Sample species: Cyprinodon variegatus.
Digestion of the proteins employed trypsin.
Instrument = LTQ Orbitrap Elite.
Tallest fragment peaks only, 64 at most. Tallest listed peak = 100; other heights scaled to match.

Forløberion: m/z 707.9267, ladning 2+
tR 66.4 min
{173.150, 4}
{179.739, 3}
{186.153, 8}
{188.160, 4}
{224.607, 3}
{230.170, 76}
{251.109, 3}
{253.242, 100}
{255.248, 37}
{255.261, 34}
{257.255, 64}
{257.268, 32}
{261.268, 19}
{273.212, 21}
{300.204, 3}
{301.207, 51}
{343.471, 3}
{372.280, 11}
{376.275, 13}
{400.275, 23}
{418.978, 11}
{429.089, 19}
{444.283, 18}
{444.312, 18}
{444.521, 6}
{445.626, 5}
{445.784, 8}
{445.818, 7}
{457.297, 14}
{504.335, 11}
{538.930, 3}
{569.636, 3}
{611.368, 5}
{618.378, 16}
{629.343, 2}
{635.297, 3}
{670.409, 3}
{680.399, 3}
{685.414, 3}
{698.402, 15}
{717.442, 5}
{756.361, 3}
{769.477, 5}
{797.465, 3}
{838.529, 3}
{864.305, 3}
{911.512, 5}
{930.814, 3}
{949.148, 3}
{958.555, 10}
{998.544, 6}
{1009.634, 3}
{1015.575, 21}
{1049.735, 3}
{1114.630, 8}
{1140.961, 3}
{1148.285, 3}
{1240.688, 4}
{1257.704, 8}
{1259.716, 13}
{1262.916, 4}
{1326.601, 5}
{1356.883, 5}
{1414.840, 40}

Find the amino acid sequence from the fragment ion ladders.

The precursor is at m/z 707.9267, its charge is 2+, and its neutral mass is 1413.839 Da.

In the y series, reading runs from the C-terminus and begins at water plus a proton (19.018):
y1 376.275: +357.257 = K(+229.16)
y2 504.335: +128.060 = Q
y3 618.378: +114.043 = N
y4 717.442: +99.064 = V
y? 958.555: +241.113 = residues left unassigned
y? 1015.575: +57.020 = G
y? 1114.630: +99.055 = V
Beyond the last y ion, up to the whole peptide (MH+): 300.22 = A with the terminal +229.16

The b ladder begins at 1.007 (a proton) and is read from the N-terminus:
b1 301.207: +300.200 = A with the terminal +229.16
b2 400.275: +99.068 = V
b3 457.297: +57.022 = G
b5 611.368: +154.071 = possibly G + P
b6 698.402: +87.034 = S
b7 797.465: +99.063 = V
b8 911.512: +114.047 = N
MH+ less water exceeds the last b ion by 485.32, corresponding to possibly K(+229.16) + Q

Result: [TMT6plex]-AVG<gap 154.071>SVNQK[TMT6plex], incomplete where a mass is shown.

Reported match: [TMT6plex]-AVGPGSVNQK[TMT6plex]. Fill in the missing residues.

154.071: PG, 154.074 by calculation
Calculated mass 1413.835 Da; observed 1413.839 Da.

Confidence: very strong
What each peak is: intact tag = 230.170; b1 = 301.207; p = 1414.840; b2 = 400.275; y8 = 1015.575; a1 = 273.212; y3 = 618.378; b6 = 698.402; b3 = 457.297; y1 = 376.275; a2 = 372.280; y2 = 504.335; y7 = 958.555; y9 = 1114.630; y8-NH3 = 998.544; b5 = 611.368; y4 = 717.442; a7 = 769.477; b8 = 911.512; a6 = 670.409; b7 = 797.465; b6-H2O = 680.399